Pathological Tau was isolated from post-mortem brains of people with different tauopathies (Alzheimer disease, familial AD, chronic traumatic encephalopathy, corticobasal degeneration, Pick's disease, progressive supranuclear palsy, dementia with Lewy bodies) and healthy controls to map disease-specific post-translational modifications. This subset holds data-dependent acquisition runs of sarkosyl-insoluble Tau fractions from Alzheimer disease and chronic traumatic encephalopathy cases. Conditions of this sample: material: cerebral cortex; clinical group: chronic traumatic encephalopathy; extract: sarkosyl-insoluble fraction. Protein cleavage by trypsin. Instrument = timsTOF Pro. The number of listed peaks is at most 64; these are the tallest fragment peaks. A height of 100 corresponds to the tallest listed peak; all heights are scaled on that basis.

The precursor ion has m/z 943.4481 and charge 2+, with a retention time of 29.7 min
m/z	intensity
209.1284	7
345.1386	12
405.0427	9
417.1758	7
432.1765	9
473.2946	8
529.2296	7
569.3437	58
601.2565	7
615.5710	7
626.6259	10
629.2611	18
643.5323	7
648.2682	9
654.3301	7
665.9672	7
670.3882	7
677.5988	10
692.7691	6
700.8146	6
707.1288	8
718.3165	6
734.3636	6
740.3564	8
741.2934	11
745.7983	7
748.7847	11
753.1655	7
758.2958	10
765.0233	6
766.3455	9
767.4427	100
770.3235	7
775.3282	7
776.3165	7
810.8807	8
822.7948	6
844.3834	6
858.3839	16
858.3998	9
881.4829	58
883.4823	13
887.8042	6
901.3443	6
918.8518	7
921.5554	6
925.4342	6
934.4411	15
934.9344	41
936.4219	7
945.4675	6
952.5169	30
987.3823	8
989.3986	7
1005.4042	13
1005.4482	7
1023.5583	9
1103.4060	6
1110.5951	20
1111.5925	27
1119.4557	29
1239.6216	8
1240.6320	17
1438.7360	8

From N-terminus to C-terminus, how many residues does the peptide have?
It has 19 residues.

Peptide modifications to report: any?
No, none to report.

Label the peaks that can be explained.
345.1386 = b3, 432.1765 = b4, 569.3437 = y5, 629.2611 = b7-H2O, 670.3882 = y6, 758.2958 = b8-H2O, 767.4427 = y7, 776.3165 = b8, 881.4829 = y8, 934.4411 = parent-H2O^2, 934.9344 = parent-NH3^2, 952.5169 = y9, 987.3823 = b11-H2O, 1005.4042 = b11, 1023.5583 = y10, 1110.5951 = y11, 1111.5925 = y11 isotope, 1119.4557 = b12, 1239.6216 = y12

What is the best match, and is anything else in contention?
SQESGGTESAANPTPSPIR - secure, 99%

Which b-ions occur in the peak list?
b3, b4, b8, b11 and b12.

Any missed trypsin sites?
No missed cleavages.